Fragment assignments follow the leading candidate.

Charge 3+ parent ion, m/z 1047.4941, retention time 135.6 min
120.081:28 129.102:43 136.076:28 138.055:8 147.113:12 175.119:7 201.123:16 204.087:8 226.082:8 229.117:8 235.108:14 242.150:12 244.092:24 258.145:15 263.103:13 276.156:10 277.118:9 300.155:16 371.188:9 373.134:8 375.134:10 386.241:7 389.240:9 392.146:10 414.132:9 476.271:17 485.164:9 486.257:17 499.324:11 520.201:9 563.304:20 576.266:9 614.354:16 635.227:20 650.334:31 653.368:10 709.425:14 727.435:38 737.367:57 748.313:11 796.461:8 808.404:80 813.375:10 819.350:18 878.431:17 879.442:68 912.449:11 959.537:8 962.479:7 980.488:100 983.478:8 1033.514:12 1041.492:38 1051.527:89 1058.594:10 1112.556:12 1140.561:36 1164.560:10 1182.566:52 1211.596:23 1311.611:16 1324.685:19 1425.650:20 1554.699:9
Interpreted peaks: 980.488 (y10), 1051.527 (y11), 808.404 (y8), 879.442 (y9), 737.367 (y7), 1182.566 (y12), 129.102 (y1-H2O), 1041.492 (b8), 727.435 (b6), 1140.561 (b9), 650.334 (y6), 120.081 (imm F), 136.076 (imm Y), 244.092 (int EN), 1211.596 (b10), 563.304 (y5), 1425.650 (y14), 1324.685 (b11), 486.257 (b4), 476.271 (y4), 878.431 (b7), 614.354 (b5), 201.123 (a2), 1311.611 (y13), 300.155 (int ALD), 258.145 (y2-H2O), 709.425 (b6-H2O), 235.108 (int DF-CO), 263.103 (int DF), 1033.514 (y11-H2O), 147.113 (y1), 499.324 (int IKEK), 1164.560 (y12-H2O), 392.146 (int DFE), 375.134 (int NEM), 276.156 (y2), 277.118 (int FE), 1554.699 (y15), 520.201 (int FENE), 389.240 (y3), 414.132 (int C[Trioxidation]YV), 373.134 (int ENE), 229.117 (b2), 226.082 (int EN-H2O), 962.479 (y10-H2O), 386.241 (int KEK)
Possible identities:
#1 DIKEKLC[Trioxidation]YVALDFENEMATAASSSSLEK | highly likely
Molecular formula: C133H214N32O51S2; Theoretical neutral mass: 3139.4577 Da; Error: +0.9 ppm; Intensity explained: 86%; Cleavages seen: 24 of 27; Observed mass: 3139.460 Da

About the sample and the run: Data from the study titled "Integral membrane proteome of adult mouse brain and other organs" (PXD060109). The sample was taken from Mus musculus. Sample conditions: genotype: wild type; material: bladder; extract: integral membrane fraction (carbonate-extracted); time: adult. The enzyme used for digestion was trypsin.